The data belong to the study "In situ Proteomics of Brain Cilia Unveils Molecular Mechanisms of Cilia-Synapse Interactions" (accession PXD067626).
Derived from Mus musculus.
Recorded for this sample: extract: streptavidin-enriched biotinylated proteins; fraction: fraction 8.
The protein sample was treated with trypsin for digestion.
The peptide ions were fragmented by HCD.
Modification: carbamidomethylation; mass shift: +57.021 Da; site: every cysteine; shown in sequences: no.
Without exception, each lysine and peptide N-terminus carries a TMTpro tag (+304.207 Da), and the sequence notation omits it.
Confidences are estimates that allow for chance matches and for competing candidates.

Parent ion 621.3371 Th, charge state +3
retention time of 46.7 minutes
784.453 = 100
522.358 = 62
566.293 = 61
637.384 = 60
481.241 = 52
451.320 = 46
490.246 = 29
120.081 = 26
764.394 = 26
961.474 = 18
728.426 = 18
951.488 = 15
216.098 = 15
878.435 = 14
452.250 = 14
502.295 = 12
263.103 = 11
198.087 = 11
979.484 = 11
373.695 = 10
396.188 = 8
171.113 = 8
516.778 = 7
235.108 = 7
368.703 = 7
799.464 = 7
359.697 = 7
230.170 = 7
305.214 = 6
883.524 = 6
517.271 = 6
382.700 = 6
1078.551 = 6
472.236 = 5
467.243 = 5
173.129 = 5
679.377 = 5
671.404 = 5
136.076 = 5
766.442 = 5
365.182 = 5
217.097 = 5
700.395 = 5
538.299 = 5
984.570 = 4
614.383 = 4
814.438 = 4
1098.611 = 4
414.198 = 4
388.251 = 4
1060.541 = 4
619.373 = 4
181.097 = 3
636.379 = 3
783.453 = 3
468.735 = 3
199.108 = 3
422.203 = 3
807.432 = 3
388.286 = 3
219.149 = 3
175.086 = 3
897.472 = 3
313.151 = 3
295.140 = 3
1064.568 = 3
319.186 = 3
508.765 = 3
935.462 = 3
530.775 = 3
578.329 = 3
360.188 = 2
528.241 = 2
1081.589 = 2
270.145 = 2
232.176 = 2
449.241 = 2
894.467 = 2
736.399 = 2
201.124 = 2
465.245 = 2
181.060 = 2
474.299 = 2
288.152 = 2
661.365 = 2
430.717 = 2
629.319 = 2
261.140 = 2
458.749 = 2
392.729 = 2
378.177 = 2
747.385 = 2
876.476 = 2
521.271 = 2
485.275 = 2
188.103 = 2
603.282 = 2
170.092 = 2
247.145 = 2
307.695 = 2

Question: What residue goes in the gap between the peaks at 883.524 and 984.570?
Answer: The gap amounts to 101.046; the matching residue is threonine (T) at residue mass 101.048.

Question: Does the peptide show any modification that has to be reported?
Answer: Yes (oxidation on M1).

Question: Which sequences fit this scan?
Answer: M[Oxidation]NPTNTVFDAK
Assignment confidence: 99%

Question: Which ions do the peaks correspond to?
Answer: 120.081 (Imm-F) | 171.113 (internal PT-CO) | 173.129 (internal TV-CO) | 181.097 (internal PT-H2O) | 188.103 (internal TN-CO) | 198.087 (internal TN-H2O) | 199.108 (internal PT) | 201.124 (internal TV) | 216.098 (internal TN) | 219.149 (internal VF-CO) | 235.108 (internal FD-CO) | 247.145 (internal VF) | 263.103 (internal FD) | 295.140 (internal NPT-H2O) | 305.214 (cleaved tag) | 313.151 (internal NPT) | 392.729 (y4^2+) | 414.198 (internal PTNT) | 451.320 (y1) | 452.250 (b1) | 502.295 (b2-CH4SO) | 522.358 (y2) | 538.299 (a2) | 566.293 (b2) | 619.373 (y3-H2O) | 637.384 (y3) | 700.395 (b4-CH4SO) | 736.399 (a4) | 764.394 (b4) | 766.442 (y4-H2O) | 784.453 (y4) | 814.438 (b5-CH4SO) | 878.435 (b5) | 883.524 (y5) | 951.488 (a6) | 961.474 (b6-H2O) | 979.484 (b6) | 984.570 (y6) | 1060.541 (b7-H2O) | 1078.551 (b7) | 1081.589 (y7-NH3) | 1098.611 (y7)

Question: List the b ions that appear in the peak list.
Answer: b1, b2, b4, b5, b6 and b7.

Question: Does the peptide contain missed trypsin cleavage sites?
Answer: The peptide contains none.